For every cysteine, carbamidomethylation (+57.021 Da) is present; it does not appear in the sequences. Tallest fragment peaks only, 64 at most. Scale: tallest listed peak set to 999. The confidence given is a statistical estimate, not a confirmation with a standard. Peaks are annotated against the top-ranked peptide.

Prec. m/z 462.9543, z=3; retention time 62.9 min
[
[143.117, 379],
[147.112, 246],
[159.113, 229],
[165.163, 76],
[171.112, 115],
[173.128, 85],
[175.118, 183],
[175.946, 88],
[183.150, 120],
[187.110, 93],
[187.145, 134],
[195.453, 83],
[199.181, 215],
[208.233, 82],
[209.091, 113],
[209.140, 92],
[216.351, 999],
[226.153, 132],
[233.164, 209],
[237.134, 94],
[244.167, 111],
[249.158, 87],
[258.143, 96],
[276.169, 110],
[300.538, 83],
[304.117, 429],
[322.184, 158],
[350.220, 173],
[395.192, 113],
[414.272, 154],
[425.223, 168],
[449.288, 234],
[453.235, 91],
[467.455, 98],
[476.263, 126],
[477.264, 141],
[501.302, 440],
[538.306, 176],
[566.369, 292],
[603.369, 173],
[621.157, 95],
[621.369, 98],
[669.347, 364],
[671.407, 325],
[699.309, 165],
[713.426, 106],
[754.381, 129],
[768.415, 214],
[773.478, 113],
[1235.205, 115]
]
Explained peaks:
- 147.112: y1
- 414.272: y4
- 501.302: y5
- 671.407: y7
- 350.220: b3
- 449.288: b4
- 603.369: b6
- 773.478: b8
Possible sequences:
- LVHVPGLGLSGPIK 0.98
Modifications: none
Elemental formula: C65H111N17O16
Monoisotopic mass: 1385.8395 Da
Backbone bonds with an ion: 8 of 13
Precursor neutral mass: 1385.841 Da
Order taken from the database: L1-H3, P5-G6, G11-I13
Another precursor seems to contribute: ASVMLFMK/2 at m/z 463.75, with y3 425.223, y4 538.306, y5 669.347, y6 768.415

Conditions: Taxonomy: Bos taurus. The sample was digested using trypsin. The instrument in this experiment was Q Exactive HF; ions were fragmented by HCD.